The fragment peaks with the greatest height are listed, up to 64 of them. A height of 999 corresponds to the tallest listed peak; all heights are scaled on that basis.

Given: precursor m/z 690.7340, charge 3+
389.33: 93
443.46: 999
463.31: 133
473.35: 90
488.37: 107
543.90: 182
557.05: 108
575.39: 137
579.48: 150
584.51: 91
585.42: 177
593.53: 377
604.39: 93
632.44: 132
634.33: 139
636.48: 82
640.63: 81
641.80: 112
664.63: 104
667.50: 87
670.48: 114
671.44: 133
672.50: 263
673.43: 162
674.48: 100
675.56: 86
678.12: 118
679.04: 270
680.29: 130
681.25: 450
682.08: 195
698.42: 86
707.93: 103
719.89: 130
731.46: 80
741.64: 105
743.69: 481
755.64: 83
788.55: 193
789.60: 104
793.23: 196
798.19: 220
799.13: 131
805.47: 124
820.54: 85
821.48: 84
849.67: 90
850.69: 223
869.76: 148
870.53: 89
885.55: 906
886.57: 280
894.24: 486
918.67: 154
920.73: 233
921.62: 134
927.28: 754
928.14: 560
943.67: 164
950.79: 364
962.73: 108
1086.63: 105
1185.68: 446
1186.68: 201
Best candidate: GLLSDVLPYKVPGVADTVVK
Confidence: confident
Could also be: none found
PTMs: none
Monoisotopic mass: 2069.1772 Da
Share of listed intensity explained: 50%
Neutral mass: 2069.180 Da
Fragment annotation:
389.33: 93 [n/a]
443.46: 999 [y9(2+)]
463.31: 133 [n/a]
473.35: 90 [n/a]
488.37: 107 [n/a]
543.90: 182 [b10(2+)]
557.05: 108 [y11(2+)]
575.39: 137 [n/a]
579.48: 150 [n/a]
584.51: 91 [n/a]
585.42: 177 [b6]
593.53: 377 [b11(2+)]
604.39: 93 [n/a]
632.44: 132 [y6]
634.33: 139 [n/a]
636.48: 82 [n/a]
640.63: 81 [n/a]
641.80: 112 [n/a]
664.63: 104 [n/a]
667.50: 87 [n/a]
670.48: 114 [b13(2+) or a7]
671.44: 133 [n/a]
672.50: 263 [n/a]
673.43: 162 [n/a]
674.48: 100 [n/a]
675.56: 86 [n/a]
678.12: 118 [n/a]
679.04: 270 [n/a]
680.29: 130 [n/a]
681.25: 450 [n/a]
682.08: 195 [n/a]
698.42: 86 [b7]
707.93: 103 [n/a]
719.89: 130 [b14(2+)]
731.46: 80 [y7]
741.64: 105 [n/a]
743.69: 481 [y14(2+)]
755.64: 83 [b15(2+)]
788.55: 193 [y8]
789.60: 104 [y8 iso1]
793.23: 196 [y15(2+)]
798.19: 220 [n/a]
799.13: 131 [n/a]
805.47: 124 [n/a]
820.54: 85 [n/a]
821.48: 84 [n/a]
849.67: 90 [n/a]
850.69: 223 [y16(2+)]
869.76: 148 [n/a]
870.53: 89 [n/a]
885.55: 906 [y9]
886.57: 280 [y9 iso1]
894.24: 486 [y17(2+)]
918.67: 154 [n/a]
920.73: 233 [n/a]
921.62: 134 [n/a]
927.28: 754 [n/a]
928.14: 560 [n/a]
943.67: 164 [n/a]
950.79: 364 [y18(2+)]
962.73: 108 [b19(2+)]
1086.63: 105 [b10]
1185.68: 446 [b11]
1186.68: 201 [b11 iso1]

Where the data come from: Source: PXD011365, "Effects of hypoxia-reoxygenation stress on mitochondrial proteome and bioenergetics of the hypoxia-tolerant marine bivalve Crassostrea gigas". Biological source: Magallana gigas. Conditions of this sample: material: gill mitochondria; extract: phosphoprotein-enriched mitochondrial proteins. The peptides result from digestion with trypsin. The fragment scans are low resolution (about ±0.5 m/z).